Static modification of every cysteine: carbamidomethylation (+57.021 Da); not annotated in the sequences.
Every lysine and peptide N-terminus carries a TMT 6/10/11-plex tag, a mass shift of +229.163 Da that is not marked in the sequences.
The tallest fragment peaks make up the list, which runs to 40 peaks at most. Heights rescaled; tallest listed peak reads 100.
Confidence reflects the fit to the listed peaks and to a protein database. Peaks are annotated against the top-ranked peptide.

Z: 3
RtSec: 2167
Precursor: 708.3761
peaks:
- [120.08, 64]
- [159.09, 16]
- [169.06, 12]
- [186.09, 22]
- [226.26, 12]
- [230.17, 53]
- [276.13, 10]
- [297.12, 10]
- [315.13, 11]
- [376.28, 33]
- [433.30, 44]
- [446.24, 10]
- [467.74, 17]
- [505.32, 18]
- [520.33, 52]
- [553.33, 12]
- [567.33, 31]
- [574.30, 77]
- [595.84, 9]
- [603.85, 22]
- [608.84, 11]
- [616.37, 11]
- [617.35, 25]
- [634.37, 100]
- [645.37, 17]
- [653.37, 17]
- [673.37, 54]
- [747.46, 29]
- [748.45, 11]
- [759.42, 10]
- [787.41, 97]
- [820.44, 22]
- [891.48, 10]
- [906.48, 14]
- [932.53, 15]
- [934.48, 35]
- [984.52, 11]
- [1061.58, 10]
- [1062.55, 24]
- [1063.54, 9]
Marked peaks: y1 +K (376.28); y2 +G (433.30); y3 +S (520.33); y4 +N (634.37); y5 +L (747.46); y7 +GQ (932.53); y8 +E (1061.58); b2 +ES (446.24); b3 +Q (574.30); b4 +V (673.37); b5 +N (787.41); b6 +F (934.48); y4-H2O (616.37); y4-NH3 (617.35); a4 (645.37); a5 (759.42); a6 (906.48); internal GQ (186.09); internal FQ (276.13); internal QEG-H2O (297.12); internal QEG (315.13); imm(F) (120.08); intact tag (230.17)
Peptide matches:
1) ESQVNFQEGQLNSGK (confident, 99%)
Modified residues: only the fixed ones
Mass error: +0.2 ppm
Intensity explained: 75%
Cleavages seen: 12 of 14
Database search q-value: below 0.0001

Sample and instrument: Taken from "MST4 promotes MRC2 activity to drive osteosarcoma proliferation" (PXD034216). The biological source of the sample is Homo sapiens. Sample details: strain: SaOS-2; material: osteosarcoma cells; tmt mix: MST4 overexpression and empty vector control, three replicates each. Protease: trypsin. Instrument: Orbitrap Fusion (fragmentation by HCD).